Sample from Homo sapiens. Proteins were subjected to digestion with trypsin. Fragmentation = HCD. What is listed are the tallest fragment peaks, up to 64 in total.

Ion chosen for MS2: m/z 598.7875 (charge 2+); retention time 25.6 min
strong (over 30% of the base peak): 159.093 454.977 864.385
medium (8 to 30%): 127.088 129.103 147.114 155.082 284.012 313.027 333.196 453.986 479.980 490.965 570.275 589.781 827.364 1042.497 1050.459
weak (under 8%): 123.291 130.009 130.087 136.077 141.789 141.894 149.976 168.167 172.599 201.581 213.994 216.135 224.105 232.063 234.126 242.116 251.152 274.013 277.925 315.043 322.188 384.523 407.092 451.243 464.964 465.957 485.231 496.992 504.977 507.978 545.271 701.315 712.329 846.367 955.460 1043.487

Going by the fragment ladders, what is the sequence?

The neutral mass calculated from the precursor m/z 598.7875 and charge 2+ is 1195.560 Da.

y series, read from the C-terminus, starting from water plus a proton (19.018):
y1 147.114: +128.096 = K
y2 333.196: +186.082 = W
y(n) 712.329: +379.133 = residues left unassigned
y(n) 827.364: +115.035 = D
y(n) 955.460: +128.096 = K
y(n) 1042.497: +87.037 = S
From the final y ion to the whole peptide (MH+): 154.07 = tentatively G + P, order unknown

Series: b; read from: N-terminus; start: a proton (1.007):
b2 155.082: +154.075 = tentatively G + P, order unknown
b3 242.116: +87.034 = S
b5 485.231: +243.115 = tentatively D + K, or G + W, or R + S, order unknown
b7 701.315: +216.084 = tentatively D + T, or E + S, order unknown
b8 864.385: +163.070 = Y
b9 1050.459: +186.074 = W
Final b -> MH+ less water: 128.10 = K

Result: [154.075 Da]SKD[216.084 Da]YWK, incomplete where a mass is shown.

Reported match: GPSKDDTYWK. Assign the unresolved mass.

The gap of 154.075 is GP, calculated 154.074.
The gap of 216.084 is DT, calculated 216.075.
The whole peptide comes to 1195.551 Da, against 1195.560 measured.

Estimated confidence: 99%
Assigned peaks: a2 127.088 | y1-H2O 129.103 | y1-NH3 130.087 | immonium Y 136.077 | y1 147.114 | b2 155.082 | immonium W 159.093 | internal SK 216.135 | b3-H2O 224.105 | b3 242.116 | y2 333.196 | b5 485.231 | y9++ 570.275 | precursor-H2O++ 589.781 | b7 701.315 | y5 712.329 | y6 827.364 | b8-H2O 846.367 | b8 864.385 | y7 955.460 | y8 1042.497 | b9 1050.459